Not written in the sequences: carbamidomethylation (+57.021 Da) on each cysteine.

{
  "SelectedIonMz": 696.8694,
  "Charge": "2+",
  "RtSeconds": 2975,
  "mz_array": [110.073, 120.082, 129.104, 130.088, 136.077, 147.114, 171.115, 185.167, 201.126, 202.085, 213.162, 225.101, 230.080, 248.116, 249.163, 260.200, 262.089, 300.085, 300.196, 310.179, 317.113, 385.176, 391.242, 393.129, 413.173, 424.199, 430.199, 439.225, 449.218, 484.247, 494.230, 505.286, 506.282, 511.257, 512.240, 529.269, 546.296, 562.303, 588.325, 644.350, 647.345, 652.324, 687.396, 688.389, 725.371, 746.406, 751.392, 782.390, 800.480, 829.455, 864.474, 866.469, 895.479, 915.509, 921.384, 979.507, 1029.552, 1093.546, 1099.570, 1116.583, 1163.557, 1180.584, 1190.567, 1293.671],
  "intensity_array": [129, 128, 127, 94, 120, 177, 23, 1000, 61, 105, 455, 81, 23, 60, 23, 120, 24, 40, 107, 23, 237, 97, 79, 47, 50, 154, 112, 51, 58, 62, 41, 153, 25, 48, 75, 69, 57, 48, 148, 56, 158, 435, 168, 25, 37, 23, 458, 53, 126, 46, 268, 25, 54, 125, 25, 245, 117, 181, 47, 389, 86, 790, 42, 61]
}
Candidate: VLSNDLVM(+15.99)NMLK (99%)
Calculated monoisotopic mass: 1391.7153 Da | Error: +6.4 ppm | Protein: Fructose-1,6-bisphosphatase 1 (FBP1, P09467) | Location: 76-87 | Neutral mass: 1391.724 Da | Order not fixed by the main ion series: none
Identified fragments: 129.104 is y1-H2O+, 130.088 is y1-NH3+, 147.114 is y1+, 185.167 is a2+, 201.126 is int(LS), 202.085 is int(SN), 213.162 is b2+, 230.080 is int(ND), 260.200 is y2+, 262.089 is int(M(+15.99)N), 300.196 is b3+, 317.113 is int(SND), 391.242 is y3+, 393.129 is int(M(+15.99)NM), 430.199 is int(LSND), 505.286 is y4+, 511.257 is b5-H2O+, 512.240 is b5-NH3+, 529.269 is b5+, 588.325 is y5-CH4SO+, 647.345 is y11++, 652.324 is y5+, 687.396 is y6-CH4SO+, 751.392 is y6+, 800.480 is y7-CH4SO+, 864.474 is y7+, 915.509 is y8-CH4SO+, 979.507 is y8+, 1029.552 is y9-CH4SO+, 1093.546 is y9+, 1116.583 is y10-CH4SO+, 1163.557 is y10-NH3+, 1180.584 is y10+, 1293.671 is y11+

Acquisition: Sample organism: Homo sapiens. Which fragmentation method? HCD.